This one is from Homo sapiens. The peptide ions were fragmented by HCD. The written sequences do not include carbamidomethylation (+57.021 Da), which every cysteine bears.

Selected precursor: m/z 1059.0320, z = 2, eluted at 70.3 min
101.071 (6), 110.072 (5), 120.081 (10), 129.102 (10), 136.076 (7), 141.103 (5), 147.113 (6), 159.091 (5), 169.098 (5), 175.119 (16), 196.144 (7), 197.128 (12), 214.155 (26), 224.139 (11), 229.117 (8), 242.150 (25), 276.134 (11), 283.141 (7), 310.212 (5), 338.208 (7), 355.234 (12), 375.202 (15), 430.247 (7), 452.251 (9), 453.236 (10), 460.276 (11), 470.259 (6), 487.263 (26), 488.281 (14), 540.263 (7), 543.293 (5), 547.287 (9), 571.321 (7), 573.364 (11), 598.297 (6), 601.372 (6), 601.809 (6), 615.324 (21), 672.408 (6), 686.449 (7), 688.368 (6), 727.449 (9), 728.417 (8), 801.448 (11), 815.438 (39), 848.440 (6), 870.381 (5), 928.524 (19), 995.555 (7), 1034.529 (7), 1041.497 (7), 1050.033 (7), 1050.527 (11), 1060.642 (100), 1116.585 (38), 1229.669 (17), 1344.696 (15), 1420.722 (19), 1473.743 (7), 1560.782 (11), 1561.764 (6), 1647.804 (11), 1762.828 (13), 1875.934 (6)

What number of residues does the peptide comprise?
Residue count: 20.

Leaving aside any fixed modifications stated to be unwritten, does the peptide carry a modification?
None to report.

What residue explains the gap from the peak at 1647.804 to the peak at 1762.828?
With a residue mass of 115.027, aspartate (D) matches the gap of 115.024.

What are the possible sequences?
QLIDSSEDLGMISIQGPASR
Est. probability: 99%

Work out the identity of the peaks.
101.07 (a1), 141.10 (int(PA-CO)), 169.10 (int(PA)), 175.12 (y1), 214.16 (a2), 224.14 (b2-H2O), 229.12 (int(ID)), 242.15 (b2), 283.14 (int(QGP)), 338.21 (b3-NH3), 355.23 (b3), 452.25 (b4-H2O), 453.24 (b4-NH3), 470.26 (b4), 487.26 (y5), 540.26 (b5-NH3), 598.30 (y6-NH3), 615.32 (y6), 815.44 (y8), 870.38 (b8-H2O), 928.52 (y9), 1050.03 (prec-H2O++), 1050.53 (prec-NH3++), 1116.59 (y11), 1229.67 (y12), 1344.70 (y13), 1473.74 (y14), 1560.78 (y15), 1647.80 (y16), 1762.83 (y17)